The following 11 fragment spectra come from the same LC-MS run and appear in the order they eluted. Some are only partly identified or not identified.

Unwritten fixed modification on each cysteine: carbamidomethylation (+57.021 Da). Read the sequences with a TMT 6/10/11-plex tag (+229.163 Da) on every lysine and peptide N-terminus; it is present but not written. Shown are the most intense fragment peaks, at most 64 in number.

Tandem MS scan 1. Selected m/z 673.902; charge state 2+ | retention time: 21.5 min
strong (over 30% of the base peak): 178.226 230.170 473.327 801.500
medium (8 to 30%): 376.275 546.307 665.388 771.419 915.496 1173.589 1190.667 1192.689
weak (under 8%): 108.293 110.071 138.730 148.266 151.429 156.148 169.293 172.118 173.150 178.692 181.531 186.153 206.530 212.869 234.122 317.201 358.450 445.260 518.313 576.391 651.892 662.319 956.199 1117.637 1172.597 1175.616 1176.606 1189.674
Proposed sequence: SQTPQTVK 0.50; else something else 0.50
Peaks accounted for: 230.170 -> cleaved tag, 317.201 -> b1, 376.275 -> y1, 445.260 -> b2, 518.313 -> a3, 546.307 -> b3, 576.391 -> y3, 665.388 -> p-NH3 2+, 771.419 -> b5, 801.500 -> y5

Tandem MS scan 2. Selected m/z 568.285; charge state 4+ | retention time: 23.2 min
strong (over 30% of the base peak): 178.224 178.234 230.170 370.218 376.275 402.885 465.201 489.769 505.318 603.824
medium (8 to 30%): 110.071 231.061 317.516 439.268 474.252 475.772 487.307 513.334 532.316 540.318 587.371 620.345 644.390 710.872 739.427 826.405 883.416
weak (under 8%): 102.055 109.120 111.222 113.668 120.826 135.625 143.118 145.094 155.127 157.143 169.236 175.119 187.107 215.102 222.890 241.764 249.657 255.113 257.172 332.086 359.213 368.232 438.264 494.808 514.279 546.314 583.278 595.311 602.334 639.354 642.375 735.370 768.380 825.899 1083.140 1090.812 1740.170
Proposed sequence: EARPGTHLDVDDDDEK 0.95
Stretches of unproven order: A2-H7, V10-D11
Peaks accounted for: 102.055 -> immonium E, 110.071 -> immonium H, 187.107 -> internal-DV-CO, 215.102 -> internal-DV, 230.170 -> cleaved tag, 231.061 -> internal-DD, 359.213 -> b1, 376.275 -> y1, 402.885 -> b9 3+, 474.252 -> b11 3+, 487.307 -> y2-H2O, 489.769 -> b7 2+, 505.318 -> y2, 546.314 -> b8 2+, 595.311 -> b9-NH3 2+, 602.334 -> y3-H2O, 603.824 -> b9 2+, 620.345 -> y3, 710.872 -> b11 2+, 735.370 -> y4, 768.380 -> b12 2+, 825.899 -> b13 2+, 826.405 -> b13 2+ 13C, 883.416 -> b14 2+

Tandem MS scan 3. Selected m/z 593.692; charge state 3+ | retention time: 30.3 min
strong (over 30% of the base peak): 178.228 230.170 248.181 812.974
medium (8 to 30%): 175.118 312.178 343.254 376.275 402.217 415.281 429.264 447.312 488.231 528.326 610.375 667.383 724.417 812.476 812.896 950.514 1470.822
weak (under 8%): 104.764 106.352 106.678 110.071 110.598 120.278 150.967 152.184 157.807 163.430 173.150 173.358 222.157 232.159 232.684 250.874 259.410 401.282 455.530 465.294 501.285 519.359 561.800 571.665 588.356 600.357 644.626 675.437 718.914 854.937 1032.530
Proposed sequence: IKEPENYAK 0.95
Stretches of unproven order: K2-E3, P4-E5
Peaks accounted for: 230.170 -> cleaved tag, 343.254 -> b1, 376.275 -> y1, 415.281 -> b3 2+, 447.312 -> y2, 528.326 -> b5 2+, 610.375 -> y3, 718.914 -> y8 2+, 724.417 -> y4, 950.514 -> y6

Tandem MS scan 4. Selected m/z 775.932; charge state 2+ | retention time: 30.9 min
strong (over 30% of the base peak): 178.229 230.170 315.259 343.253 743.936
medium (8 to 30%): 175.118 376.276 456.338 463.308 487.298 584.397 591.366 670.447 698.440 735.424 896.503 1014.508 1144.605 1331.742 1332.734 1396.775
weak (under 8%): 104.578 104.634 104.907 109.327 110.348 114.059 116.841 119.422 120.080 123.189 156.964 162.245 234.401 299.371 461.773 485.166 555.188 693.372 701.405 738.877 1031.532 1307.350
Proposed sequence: ILQNM[Oxidation]DQSK 0.90
Stretches of unproven order: M5-D6
Peaks accounted for: 230.170 -> cleaved tag, 315.259 -> a1, 343.253 -> b1, 376.276 -> y1, 456.338 -> b2, 463.308 -> y2, 584.397 -> b3, 591.366 -> y3, 670.447 -> a4, 698.440 -> b4, 743.936 -> p-CH4SO 2+, 896.503 -> b6-CH4SO, 1031.532 -> y7-CH4SO

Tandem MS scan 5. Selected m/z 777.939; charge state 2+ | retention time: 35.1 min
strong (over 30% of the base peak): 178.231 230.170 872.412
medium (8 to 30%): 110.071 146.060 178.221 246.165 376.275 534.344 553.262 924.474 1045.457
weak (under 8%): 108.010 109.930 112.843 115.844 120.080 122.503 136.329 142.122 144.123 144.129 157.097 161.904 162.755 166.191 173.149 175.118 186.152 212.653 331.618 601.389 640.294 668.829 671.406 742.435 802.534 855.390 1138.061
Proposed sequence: none found

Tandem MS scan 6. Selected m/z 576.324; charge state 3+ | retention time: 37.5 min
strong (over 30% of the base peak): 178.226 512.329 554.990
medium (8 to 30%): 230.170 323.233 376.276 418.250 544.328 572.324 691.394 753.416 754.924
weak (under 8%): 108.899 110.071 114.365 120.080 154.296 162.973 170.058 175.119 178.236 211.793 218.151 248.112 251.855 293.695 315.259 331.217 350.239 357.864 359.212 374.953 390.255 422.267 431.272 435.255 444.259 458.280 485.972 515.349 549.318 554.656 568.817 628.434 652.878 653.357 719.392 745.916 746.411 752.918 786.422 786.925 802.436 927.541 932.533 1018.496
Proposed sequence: EVNFM[Oxidation]SELRK 0.85; else something else 0.15
Stretches of unproven order: S6-E7, L8-R9
Peaks accounted for: 120.080 -> immonium F, 230.170 -> cleaved tag, 323.233 -> y3 2+, 331.217 -> a1, 359.212 -> b1, 376.276 -> y1, 422.267 -> y5-H2O 2+, 431.272 -> y5 2+, 458.280 -> b2, 515.349 -> y2-NH3, 544.328 -> a3, 554.990 -> p-CH4SO 3+, 572.324 -> b3, 628.434 -> y3-NH3, 691.394 -> a4, 719.392 -> b4

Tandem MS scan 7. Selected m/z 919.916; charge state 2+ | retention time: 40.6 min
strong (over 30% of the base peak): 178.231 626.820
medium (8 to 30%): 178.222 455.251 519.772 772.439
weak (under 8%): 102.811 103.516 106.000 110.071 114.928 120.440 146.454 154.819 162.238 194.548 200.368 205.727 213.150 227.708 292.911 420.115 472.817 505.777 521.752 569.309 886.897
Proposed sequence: no reliable match

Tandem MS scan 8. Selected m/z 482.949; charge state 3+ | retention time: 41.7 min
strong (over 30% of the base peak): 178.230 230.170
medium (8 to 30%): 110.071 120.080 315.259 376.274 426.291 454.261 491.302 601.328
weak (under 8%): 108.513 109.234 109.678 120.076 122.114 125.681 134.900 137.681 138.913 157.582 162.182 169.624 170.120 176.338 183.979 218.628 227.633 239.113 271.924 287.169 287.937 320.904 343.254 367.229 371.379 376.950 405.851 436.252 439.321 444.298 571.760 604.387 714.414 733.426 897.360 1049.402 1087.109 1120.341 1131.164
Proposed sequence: HSFLELDK 0.98
Stretches of unproven order: none
Peaks accounted for: 110.071 -> immonium H, 120.080 -> immonium F, 218.628 -> b2-H2O 2+, 227.633 -> b2 2+, 230.170 -> cleaved tag, 367.229 -> b1, 376.274 -> y1, 436.252 -> b2-H2O, 454.261 -> b2, 491.302 -> y2, 601.328 -> b3, 604.387 -> y3, 714.414 -> b4, 733.426 -> y4

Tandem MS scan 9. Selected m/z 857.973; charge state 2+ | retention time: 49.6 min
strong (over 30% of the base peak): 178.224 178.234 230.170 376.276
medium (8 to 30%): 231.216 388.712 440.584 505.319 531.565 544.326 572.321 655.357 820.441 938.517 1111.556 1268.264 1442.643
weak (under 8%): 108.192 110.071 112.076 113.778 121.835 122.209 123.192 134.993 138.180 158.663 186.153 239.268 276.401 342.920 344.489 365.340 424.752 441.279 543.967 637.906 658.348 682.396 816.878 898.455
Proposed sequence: none found

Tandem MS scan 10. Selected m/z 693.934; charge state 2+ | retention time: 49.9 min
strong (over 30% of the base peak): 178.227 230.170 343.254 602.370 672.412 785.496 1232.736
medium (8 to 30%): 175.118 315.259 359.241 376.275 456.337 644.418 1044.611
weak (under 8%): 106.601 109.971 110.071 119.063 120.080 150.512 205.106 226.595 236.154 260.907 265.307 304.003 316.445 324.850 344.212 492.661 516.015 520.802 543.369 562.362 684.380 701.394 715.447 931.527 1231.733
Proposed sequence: LLSEIPEK 0.90
Stretches of unproven order: P6-E7
Peaks accounted for: 230.170 -> cleaved tag, 315.259 -> a1, 343.254 -> b1, 376.275 -> y1, 456.337 -> b2, 543.369 -> b3, 602.370 -> y3, 644.418 -> a4, 672.412 -> b4, 715.447 -> y4, 785.496 -> b5, 931.527 -> y6, 1044.611 -> y7

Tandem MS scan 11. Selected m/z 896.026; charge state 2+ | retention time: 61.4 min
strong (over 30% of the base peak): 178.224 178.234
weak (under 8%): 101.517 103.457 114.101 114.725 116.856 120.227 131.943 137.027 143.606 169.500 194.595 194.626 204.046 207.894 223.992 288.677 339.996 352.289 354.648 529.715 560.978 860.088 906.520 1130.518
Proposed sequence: unknown

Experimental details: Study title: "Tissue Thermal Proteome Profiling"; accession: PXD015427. Sampled organism(s): Rattus norvegicus. Enzyme: trypsin. Instrument: Q Exactive; fragmentation: HCD.